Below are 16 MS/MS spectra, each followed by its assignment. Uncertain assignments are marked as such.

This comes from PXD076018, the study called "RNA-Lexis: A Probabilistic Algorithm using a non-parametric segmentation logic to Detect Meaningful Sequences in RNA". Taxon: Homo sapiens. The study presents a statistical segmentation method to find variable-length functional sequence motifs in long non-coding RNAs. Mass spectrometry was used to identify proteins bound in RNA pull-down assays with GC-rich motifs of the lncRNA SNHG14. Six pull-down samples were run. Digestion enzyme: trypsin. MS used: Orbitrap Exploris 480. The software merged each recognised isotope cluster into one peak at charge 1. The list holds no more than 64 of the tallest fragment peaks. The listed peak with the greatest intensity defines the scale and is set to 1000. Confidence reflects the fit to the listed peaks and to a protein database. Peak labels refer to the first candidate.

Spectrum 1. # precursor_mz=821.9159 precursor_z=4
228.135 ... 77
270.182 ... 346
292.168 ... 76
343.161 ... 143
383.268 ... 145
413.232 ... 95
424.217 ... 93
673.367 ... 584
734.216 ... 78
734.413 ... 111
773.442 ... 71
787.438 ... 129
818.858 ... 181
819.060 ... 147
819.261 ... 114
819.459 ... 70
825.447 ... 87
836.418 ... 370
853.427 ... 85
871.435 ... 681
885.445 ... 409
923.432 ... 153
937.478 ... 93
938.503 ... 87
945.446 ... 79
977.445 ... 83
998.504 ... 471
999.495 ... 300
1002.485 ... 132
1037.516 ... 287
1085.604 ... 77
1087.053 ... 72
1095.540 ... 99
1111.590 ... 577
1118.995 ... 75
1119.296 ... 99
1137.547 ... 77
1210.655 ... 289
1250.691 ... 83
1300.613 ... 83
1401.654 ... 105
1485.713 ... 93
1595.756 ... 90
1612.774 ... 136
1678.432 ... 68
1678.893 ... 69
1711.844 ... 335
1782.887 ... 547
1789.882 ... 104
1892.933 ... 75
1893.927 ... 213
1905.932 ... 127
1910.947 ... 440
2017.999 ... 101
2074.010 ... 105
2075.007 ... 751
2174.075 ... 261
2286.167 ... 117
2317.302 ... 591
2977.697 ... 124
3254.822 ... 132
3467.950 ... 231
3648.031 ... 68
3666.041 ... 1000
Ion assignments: y6 = 673.367; b8-H2O = 853.427; b8 = 871.435; y8 = 885.445; b9 = 999.495; y18 2+ = 1037.516; y19 2+ = 1087.053; b10-NH3 = 1095.540; y10 = 1137.547; y11 = 1300.613; y14-NH3 = 1595.756; y14 = 1612.774; y15 = 1711.844; y16 = 1782.887; y17-H2O = 1892.933; y17-NH3 = 1893.927; y17 = 1910.947; y18 = 2074.010; y20 = 2286.167
Interpretation: MEGAK[+43.0058]PTLQLVYQAVQALYHDPDPSGKER
Certainty: 0.20
Close rivals: [+43.0058]-MEGAKPTLQLVYQAVQALYHDPDPSGKER (prob. 0.15)
Localization is not certain.

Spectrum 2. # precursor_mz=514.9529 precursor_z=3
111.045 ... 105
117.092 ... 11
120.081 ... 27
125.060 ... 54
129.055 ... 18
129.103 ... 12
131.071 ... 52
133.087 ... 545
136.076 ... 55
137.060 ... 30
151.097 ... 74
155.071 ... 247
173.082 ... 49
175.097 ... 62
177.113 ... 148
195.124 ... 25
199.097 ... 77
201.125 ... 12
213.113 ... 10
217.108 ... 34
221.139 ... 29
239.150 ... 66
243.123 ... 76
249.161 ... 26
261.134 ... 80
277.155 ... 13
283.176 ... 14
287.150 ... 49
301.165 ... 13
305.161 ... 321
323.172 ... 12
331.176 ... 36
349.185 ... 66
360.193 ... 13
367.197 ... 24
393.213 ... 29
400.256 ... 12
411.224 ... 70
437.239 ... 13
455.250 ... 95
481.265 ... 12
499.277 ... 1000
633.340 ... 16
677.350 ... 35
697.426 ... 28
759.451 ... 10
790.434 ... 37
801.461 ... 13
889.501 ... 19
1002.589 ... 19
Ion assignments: y1-H2O = 129.103; imm. Y = 136.076; a2 = 249.161; b2 = 277.155; y5 = 677.350; y6 = 790.434; y7 = 889.501; y8 = 1002.589
Interpretation: YLYTLVITDK[+57.0215]EK
Certainty: 0.25
Close rivals: YLYTLVITDKE[+57.0215]K (prob. 0.05); YLYTLVITD[+57.0215]KEK (prob. 0.05)
Localization is not certain.

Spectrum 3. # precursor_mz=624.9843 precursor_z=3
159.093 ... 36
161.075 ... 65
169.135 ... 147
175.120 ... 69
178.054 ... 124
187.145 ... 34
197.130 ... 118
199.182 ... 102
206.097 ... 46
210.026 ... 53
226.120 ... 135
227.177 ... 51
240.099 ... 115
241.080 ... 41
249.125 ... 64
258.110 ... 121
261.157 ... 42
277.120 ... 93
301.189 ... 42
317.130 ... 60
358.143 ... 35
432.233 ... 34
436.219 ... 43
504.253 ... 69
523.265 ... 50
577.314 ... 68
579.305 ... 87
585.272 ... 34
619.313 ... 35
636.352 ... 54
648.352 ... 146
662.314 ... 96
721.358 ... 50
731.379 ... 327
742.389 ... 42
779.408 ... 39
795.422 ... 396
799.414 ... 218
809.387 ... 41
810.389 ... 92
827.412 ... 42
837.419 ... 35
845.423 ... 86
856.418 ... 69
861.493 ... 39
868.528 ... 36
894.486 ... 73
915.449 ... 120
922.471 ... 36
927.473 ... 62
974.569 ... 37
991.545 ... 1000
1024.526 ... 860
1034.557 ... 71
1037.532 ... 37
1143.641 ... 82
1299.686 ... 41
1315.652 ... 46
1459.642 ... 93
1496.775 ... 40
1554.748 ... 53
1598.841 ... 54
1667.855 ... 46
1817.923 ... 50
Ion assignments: a1 = 161.075; y2 = 261.157; b2 = 317.130; precursor-NH3 3+ = 619.313; y6 = 731.379; y7-H2O = 827.412; y7 = 845.423; b7 = 915.449; y11 = 1315.652; y14-NH3 = 1667.855
Interpretation: [+57.0215]-MQLKPMEINPEMLNK
Certainty: 0.40

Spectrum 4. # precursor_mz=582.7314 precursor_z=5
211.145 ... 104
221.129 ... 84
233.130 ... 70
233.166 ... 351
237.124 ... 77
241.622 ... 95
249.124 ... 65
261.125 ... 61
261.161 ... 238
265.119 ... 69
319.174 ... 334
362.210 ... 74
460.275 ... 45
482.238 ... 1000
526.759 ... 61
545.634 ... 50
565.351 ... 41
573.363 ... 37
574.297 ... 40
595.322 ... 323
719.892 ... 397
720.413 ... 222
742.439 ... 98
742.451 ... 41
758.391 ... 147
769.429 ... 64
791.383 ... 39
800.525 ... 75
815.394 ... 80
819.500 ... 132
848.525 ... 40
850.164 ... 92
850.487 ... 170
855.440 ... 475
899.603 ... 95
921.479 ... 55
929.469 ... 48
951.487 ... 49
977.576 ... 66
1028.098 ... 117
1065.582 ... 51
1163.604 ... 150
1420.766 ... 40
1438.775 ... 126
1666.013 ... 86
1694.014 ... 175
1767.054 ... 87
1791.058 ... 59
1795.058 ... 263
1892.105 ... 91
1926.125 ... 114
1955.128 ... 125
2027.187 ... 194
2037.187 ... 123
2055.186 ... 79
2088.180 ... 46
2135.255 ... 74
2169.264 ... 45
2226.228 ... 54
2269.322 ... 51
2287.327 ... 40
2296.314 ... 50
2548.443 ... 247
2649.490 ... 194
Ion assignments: int(PL) = 211.145; int(FT-CO) = 221.129; int(PY-CO) = 233.130; a2 = 233.166; y4 2+ = 241.622; int(FT) = 249.124; int(PY) = 261.125; b2 = 261.161; y3 = 319.174; b3 = 362.210; y4 = 482.238; y5 = 595.322; y6 = 758.391; y21 3+ = 850.164; y14-H2O 2+ = 850.487; y7 = 855.440; y8-NH3 = 951.487; b17 2+ = 1028.098; y9 = 1065.582; b17-H2O = 2037.187; b17 = 2055.186; y17 = 2088.180; b18-NH3 = 2135.255; y21 = 2548.443; y22 = 2649.490
Interpretation: IFTPLLHQIELEKPK[+57.0215]PIPYIYGSR
Certainty: 0.10
Close rivals: IFTPLLHQIELEK[+57.0215]PKPIPYIYGSR (prob. 0.10); IFTPLLH[+57.0215]QIELEKPKPIPYIYGSR (prob. 0.10)
Localization is not certain.

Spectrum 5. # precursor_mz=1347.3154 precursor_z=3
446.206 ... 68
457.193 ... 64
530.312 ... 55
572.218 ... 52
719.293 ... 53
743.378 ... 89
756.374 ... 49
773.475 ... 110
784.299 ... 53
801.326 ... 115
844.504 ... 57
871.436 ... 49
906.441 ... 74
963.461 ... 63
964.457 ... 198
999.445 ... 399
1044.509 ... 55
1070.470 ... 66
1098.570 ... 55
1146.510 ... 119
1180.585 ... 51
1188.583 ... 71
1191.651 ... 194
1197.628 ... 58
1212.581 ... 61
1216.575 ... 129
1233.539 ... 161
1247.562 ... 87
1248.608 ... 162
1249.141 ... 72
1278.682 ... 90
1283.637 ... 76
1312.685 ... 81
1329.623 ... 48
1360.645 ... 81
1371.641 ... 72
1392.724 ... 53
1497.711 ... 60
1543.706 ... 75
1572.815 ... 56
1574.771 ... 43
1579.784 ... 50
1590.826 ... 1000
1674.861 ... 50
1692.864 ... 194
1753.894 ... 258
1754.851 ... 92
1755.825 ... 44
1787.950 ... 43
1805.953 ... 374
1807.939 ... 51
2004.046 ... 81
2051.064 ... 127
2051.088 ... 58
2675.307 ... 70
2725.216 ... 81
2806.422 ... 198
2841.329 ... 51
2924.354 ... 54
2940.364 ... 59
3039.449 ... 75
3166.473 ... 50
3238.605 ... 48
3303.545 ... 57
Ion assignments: int(PAYN) = 446.206; b7-NH3 = 784.299; b7 = 801.326; y8 = 844.504; b10 = 1070.470; y11 = 1191.651; b11 = 1233.539; y12 = 1278.682; y13 = 1392.724; b15 = 1543.706; y15-H2O = 1572.815; y15 = 1590.826; y16 = 1753.894; y19 = 2051.064; y27 = 2806.422; y31 = 3238.605
Interpretation: NMAYTGYPTAYPAAAPAYNPSLYPTNSPSYAPATLLMK selected as M+1
Certainty: 0.85
Formula: C186H272N42O55S2
Bond coverage: 11 of 37

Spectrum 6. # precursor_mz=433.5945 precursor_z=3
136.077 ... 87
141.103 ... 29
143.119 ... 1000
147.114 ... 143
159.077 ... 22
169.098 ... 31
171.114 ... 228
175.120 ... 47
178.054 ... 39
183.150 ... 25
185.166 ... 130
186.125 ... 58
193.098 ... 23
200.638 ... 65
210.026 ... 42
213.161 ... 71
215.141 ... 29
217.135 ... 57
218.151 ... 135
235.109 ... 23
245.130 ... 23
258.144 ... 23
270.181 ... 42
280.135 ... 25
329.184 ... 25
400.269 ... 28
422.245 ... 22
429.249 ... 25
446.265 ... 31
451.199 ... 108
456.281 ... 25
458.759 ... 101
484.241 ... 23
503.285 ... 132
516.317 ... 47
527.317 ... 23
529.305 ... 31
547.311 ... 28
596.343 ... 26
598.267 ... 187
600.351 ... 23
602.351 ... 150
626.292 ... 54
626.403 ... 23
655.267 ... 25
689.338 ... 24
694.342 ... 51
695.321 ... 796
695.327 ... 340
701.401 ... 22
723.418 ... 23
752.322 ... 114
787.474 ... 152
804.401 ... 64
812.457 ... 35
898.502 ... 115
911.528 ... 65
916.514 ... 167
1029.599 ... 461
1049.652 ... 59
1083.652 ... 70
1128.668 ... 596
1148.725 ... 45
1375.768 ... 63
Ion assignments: a2 = 143.119; y1 = 147.114; b2 = 171.114; int(IV-CO) = 185.166; int(IV) = 213.161; y2 = 218.151; b3 = 270.181; y3-H2O = 329.184; y4 = 446.265; y8 2+ = 458.759; y5 = 503.285; y6 = 602.351; y7 = 787.474; y8-H2O = 898.502; y8 = 916.514; y9 = 1029.599; y10 = 1128.668
Interpretation: GIVLEK[+57.0215]VGVEAK
Certainty: 0.75

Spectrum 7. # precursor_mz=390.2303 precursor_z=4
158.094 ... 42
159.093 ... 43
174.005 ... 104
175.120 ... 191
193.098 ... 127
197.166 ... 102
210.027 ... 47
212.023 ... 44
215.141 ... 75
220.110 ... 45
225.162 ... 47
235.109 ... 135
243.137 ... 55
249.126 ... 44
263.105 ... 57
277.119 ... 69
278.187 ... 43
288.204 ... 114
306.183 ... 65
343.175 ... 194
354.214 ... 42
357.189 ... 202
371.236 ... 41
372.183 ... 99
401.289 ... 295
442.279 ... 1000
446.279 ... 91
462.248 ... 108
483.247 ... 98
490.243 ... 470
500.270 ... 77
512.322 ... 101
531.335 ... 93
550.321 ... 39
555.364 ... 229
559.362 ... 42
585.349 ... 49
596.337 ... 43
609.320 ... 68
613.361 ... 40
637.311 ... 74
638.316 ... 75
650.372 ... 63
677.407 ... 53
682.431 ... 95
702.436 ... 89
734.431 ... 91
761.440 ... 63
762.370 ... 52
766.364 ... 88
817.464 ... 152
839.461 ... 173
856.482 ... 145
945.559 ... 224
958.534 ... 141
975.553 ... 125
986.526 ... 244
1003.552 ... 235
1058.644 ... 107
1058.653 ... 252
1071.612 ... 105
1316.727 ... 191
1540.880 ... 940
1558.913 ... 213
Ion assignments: y1-NH3 = 158.094; y1 = 175.120; b2-NH3 = 225.162; y5 2+ = 278.187; b3 = 371.236; y4 = 442.279; b4-NH3 = 483.247; b4 = 500.270; y5 = 555.364; y10-H2O 2+ = 585.349; b5-NH3 = 596.337; b5 = 613.361; y6 = 702.436; y7 = 817.464; b7-NH3 = 839.461; b7 = 856.482; y8 = 945.559; a8 = 975.553; b8-NH3 = 986.526; b8 = 1003.552; y9 = 1058.644; y11 = 1316.727
Interpretation: KIEEIKDFLLT[-18.0106]AR
Certainty: 0.85
Formula: C72H120N18O20
Error: -0.3 ppm
Bond coverage: 9 of 12

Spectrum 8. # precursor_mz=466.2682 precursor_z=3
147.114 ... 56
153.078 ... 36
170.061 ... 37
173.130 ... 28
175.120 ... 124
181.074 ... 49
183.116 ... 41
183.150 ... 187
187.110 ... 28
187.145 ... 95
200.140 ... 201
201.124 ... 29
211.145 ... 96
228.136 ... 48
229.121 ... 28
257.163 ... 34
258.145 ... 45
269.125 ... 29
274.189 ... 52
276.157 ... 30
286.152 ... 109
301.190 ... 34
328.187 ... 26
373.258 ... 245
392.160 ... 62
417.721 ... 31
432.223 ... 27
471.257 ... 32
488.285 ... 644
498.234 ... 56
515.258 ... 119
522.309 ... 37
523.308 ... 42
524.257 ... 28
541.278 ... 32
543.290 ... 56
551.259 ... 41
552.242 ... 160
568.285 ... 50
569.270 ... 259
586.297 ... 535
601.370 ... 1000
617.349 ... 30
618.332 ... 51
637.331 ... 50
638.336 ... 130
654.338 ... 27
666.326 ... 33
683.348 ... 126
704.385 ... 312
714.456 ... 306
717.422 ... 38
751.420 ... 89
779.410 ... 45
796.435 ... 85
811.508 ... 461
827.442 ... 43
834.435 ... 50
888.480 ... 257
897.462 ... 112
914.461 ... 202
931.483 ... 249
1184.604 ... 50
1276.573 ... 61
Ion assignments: y1 = 175.120; int(PI-CO) = 183.150; int(ID-CO) = 201.124; int(PI) = 211.145; int(ID) = 229.121; y2-NH3 = 257.163; b2-NH3 = 269.125; y2 = 274.189; b2 = 286.152; y5 2+ = 301.190; int(IDV) = 328.187; y3 = 373.258; y4-NH3 = 471.257; y4 = 488.285; b5-NH3 = 498.234; b5 = 515.258; b6-H2O = 568.285; b6-NH3 = 569.270; b6 = 586.297; y5 = 601.370; b7-NH3 = 666.326; b7 = 683.348; y6 = 714.456; b8-NH3 = 779.410; b8 = 796.435; y7 = 811.508
Interpretation: [+43.0058]-NKTGAAPIIDVVR
Certainty: 0.65
Close rivals: NK[+43.0058]TGAAPIIDVVR (prob. 0.15)
Localization is not certain.

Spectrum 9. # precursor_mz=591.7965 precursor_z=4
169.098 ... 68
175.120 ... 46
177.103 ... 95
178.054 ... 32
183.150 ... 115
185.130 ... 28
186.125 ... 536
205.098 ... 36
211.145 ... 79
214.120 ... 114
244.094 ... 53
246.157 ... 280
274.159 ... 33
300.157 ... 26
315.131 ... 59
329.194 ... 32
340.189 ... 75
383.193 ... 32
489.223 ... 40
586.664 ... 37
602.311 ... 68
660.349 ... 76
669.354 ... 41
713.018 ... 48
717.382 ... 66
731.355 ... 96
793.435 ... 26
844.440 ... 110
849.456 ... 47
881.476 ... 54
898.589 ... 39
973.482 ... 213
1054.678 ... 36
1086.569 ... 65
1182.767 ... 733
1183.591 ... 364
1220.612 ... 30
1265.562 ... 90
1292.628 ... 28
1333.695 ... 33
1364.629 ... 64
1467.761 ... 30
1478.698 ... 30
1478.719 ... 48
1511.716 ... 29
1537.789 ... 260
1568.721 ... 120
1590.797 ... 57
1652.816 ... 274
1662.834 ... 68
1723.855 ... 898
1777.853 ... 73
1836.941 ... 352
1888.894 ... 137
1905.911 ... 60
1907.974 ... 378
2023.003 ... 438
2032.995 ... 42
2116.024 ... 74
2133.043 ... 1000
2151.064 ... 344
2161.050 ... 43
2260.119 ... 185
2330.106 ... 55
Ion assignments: y1 = 175.120; int(AI) = 185.130; a2 = 186.125; b2 = 214.120; int(QD) = 244.094; y2 = 246.157; int(DAI) = 300.157; int(QDA) = 315.131; y11-H2O 2+ = 660.349; y11 2+ = 669.354; y7-NH3 = 793.435; y13 = 1537.789; y14 = 1652.816; y15 = 1723.855; y16 = 1836.941; y17 = 1907.974; y18 = 2023.003; y19-H2O = 2133.043; y19 = 2151.064
Interpretation: NVQDAIADAEQRGE[+57.0215]HALKDAR
Certainty: 0.25
Close rivals: NVQDAIADAEQRGEHALK[+57.0215]DAR (prob. 0.20); NVQDAIADAEQRGEH[+57.0215]ALKDAR (prob. 0.15)
Localization is not certain.

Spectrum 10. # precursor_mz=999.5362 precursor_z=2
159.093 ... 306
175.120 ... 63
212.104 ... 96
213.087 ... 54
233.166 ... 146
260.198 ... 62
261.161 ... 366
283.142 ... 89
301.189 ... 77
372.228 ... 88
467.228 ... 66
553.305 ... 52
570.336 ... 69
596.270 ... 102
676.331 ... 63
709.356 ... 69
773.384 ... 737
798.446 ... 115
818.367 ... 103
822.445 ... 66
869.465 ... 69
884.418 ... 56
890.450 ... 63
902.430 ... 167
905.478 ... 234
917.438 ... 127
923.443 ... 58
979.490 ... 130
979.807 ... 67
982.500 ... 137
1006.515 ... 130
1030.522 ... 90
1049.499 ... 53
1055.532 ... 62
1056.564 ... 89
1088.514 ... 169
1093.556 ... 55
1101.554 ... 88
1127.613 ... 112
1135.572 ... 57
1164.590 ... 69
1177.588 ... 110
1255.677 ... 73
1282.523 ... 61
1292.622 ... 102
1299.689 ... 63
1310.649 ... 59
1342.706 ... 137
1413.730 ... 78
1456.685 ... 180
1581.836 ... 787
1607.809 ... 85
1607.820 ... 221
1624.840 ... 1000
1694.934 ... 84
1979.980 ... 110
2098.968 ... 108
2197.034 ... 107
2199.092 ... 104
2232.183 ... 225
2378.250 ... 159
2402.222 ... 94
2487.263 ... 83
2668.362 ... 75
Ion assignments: a2 = 233.166; y2 = 260.198; b2 = 261.161; int(PNA) = 283.142; y4-NH3 = 553.305; y4 = 570.336; y15 2+ = 869.465; y9 = 1127.613; y10 = 1255.677; y11 = 1342.706; y14-NH3 = 1607.809; y14 = 1624.840
Interpretation: FLIPNASQAESK[+43.0058]VFYLK
Certainty: 0.85
Formula: C94H144N22O26
Error: -2.2 ppm
Bond coverage: 7 of 16

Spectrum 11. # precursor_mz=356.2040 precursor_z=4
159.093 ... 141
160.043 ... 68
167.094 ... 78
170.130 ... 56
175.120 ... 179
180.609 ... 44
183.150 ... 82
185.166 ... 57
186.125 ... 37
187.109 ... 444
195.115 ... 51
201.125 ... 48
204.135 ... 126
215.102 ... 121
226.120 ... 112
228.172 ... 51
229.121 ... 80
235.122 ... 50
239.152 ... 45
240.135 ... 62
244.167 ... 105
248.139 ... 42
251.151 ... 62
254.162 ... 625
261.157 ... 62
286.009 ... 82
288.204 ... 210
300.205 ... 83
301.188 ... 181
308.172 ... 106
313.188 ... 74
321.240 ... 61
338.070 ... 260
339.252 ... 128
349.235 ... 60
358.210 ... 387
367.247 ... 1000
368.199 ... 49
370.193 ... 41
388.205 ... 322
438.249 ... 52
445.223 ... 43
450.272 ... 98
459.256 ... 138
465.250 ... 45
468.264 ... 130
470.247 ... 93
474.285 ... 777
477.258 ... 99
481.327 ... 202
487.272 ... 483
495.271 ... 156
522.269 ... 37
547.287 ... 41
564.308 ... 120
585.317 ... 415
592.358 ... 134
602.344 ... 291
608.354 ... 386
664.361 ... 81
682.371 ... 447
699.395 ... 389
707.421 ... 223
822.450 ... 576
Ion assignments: y1-H2O = 186.125; y1-NH3 = 187.109; y1 = 204.135; b2-H2O = 239.152; b2-NH3 = 240.135; y4 2+ = 248.139; y2 = 261.157; y3 = 358.210; b3-H2O = 370.193; b3 = 388.205; int(DVLH) = 465.250; b4-NH3 = 470.247; y4-H2O = 477.258; b4 = 487.272; y4 = 495.271; y5 = 608.354; y6 = 707.421; y7 = 822.450
Interpretation: KQMVIDVLHPGK[+57.0215]
Certainty: 0.75

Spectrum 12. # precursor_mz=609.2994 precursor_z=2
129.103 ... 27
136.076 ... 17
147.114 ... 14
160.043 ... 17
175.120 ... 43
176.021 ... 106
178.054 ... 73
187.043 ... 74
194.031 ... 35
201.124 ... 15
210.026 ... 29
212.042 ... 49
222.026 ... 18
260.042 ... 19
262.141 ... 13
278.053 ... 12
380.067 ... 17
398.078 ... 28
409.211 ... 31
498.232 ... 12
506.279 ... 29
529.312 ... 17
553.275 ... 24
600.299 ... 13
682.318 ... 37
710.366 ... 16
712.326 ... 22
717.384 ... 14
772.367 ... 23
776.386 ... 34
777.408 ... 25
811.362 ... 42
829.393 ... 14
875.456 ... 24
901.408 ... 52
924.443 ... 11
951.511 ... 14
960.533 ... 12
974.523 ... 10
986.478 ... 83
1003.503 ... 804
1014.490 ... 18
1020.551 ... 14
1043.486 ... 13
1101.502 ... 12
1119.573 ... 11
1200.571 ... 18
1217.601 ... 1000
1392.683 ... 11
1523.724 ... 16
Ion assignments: y1 = 175.120; int(DPER) = 498.232; y4 = 506.279; precursor-H2O 2+ = 600.299; b6 = 712.326; y6 = 777.408; y8-NH3 = 986.478; y8 = 1003.503; b9 = 1043.486; y9-NH3 = 1101.502; precursor = 1217.601
Interpretation: VDPERDMSLR
Certainty: 0.50

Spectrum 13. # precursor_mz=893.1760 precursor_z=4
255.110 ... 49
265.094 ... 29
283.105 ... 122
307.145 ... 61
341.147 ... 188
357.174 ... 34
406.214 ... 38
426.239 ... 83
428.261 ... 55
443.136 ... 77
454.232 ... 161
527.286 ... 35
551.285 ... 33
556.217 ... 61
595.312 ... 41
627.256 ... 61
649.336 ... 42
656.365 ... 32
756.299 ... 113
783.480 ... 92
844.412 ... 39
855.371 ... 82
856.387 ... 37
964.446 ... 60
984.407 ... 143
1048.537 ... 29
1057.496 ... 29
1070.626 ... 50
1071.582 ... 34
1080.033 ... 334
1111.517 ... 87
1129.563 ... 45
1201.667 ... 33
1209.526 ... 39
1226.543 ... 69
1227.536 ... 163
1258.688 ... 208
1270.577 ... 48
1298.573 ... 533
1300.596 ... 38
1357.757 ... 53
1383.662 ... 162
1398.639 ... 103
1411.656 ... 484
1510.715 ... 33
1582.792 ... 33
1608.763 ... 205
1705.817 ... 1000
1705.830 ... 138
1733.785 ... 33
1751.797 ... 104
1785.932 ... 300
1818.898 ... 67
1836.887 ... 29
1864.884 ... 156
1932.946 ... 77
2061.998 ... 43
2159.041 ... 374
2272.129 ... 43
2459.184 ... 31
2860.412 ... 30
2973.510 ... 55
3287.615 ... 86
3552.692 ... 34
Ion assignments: none
Interpretation: unassigned

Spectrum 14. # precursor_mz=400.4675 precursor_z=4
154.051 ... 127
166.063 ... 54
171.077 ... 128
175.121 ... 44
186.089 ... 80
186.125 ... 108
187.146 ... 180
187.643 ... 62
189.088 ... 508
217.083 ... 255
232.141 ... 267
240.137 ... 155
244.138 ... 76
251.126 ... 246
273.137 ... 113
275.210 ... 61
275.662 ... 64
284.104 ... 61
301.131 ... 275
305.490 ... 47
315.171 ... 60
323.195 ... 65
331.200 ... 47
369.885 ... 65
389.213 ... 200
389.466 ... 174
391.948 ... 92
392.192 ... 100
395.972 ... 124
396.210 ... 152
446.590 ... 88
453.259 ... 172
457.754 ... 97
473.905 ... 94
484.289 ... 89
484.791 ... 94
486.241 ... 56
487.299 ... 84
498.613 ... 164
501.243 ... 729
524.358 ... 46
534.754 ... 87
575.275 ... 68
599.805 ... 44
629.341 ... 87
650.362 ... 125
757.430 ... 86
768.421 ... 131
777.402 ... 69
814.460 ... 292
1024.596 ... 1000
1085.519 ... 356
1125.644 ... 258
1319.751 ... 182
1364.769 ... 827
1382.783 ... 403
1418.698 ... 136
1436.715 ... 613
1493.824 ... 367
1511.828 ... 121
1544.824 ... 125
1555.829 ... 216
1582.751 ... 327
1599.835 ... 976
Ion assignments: y1 = 175.121; a2 = 189.088; b2 = 217.083; y2 = 232.141; y5 2+ = 251.126; y6 2+ = 315.171; precursor-H2O 4+ = 395.972; precursor-NH3 4+ = 396.210; y5 = 501.243; int(PIK[+57.0215]K) = 524.358; b5 = 575.275; y6 = 629.341; y7 = 814.460; y9 = 1024.596; y10 = 1125.644; y12-H2O = 1364.769; y12 = 1382.783; y13-H2O = 1493.824; y13 = 1511.828
Interpretation: SEEKTPIK[+57.0215]KPGDGR
Certainty: 0.70

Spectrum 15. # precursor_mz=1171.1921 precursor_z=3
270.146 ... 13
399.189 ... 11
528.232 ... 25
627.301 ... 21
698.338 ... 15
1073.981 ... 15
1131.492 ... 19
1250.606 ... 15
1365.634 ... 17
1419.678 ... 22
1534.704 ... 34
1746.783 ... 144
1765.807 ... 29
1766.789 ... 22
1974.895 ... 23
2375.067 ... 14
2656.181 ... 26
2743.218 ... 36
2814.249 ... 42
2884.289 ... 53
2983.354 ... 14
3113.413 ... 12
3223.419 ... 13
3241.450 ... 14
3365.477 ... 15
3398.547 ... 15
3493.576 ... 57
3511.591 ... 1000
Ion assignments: y21 2+ = 1073.981; b14 = 1365.634; y14 = 1419.678; y15 = 1534.704; y17 = 1746.783; b18 = 1765.807; y19 = 1974.895; y29 = 2884.289; y30 = 2983.354; b32 = 3223.419; y32 = 3241.450; b34 = 3365.477; precursor = 3511.591
Interpretation: [+43.0058]-AGVEEVAASGSHLNGDLDPDDREEGAASTAEEAAK
Certainty: 0.30

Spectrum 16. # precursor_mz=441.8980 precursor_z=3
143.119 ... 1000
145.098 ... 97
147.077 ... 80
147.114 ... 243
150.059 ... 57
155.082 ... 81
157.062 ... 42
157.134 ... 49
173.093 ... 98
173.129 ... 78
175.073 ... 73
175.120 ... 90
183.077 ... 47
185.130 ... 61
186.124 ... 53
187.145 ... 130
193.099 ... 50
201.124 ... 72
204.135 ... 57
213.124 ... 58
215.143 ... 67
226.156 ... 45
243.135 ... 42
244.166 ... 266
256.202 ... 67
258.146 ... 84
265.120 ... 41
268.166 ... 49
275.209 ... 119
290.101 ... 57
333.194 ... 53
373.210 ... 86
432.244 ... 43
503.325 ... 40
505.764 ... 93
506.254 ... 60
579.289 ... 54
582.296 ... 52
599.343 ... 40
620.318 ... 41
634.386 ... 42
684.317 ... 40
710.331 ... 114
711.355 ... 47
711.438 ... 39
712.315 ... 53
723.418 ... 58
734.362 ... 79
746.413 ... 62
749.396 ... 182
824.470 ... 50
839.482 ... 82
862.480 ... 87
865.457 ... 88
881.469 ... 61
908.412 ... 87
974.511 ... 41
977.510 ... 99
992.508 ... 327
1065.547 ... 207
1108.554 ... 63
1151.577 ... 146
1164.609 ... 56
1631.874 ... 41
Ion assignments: none
Interpretation: unknown